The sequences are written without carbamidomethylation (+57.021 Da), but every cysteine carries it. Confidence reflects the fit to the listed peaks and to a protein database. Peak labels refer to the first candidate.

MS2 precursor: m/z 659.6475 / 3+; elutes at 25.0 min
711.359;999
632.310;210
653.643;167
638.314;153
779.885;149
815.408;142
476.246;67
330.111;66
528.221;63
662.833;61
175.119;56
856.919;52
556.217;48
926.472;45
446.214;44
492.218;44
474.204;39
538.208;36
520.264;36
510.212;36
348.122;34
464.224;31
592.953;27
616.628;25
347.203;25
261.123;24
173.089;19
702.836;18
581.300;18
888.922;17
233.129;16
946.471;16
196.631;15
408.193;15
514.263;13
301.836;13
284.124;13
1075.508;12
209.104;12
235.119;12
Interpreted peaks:
m/z 175.12: y1
m/z 347.20: y3
m/z 476.25: y4
m/z 581.30: y10++
m/z 662.83: y11++
m/z 711.36: y12++
m/z 779.89: y13++
m/z 815.41: y14++
m/z 888.92: y15++
m/z 592.95: y15+++
m/z 616.63: y16+++
m/z 348.12: b3
m/z 556.22: b5
m/z 926.47: y8-NH3
m/z 284.12: b3-CH4SO
m/z 330.11: b3-H2O
m/z 492.22: b5-CH4SO
m/z 538.21: b5-H2O
m/z 173.09: a2
m/z 528.22: a5
m/z 638.31: precursor-CH4SO+++
m/z 653.64: precursor-H2O+++
m/z 209.10: internal AH
m/z 233.13: internal PY-CO
m/z 235.12: internal HP
m/z 261.12: internal PY
m/z 408.19: internal PYF
Peptide: EAM(ox)AHPYFAPVRDEATR
Match probability: 0.99
Mods: oxidation on M3
Formula: C86H129N25O27S
Calculated mass: 1975.9210 Da
Intensity explained: 81%
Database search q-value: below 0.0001

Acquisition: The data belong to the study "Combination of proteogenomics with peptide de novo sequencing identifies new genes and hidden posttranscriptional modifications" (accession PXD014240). The sample was sourced from Sordaria macrospora. Experimental condition: strain: R19027 (wild type); genotype: wild type; genome: PRJNA391581; material: mycelium; time: 7 days; medium: BMM liquid medium; method: trypsin digestion, pH 8. Digestion protease: trypsin.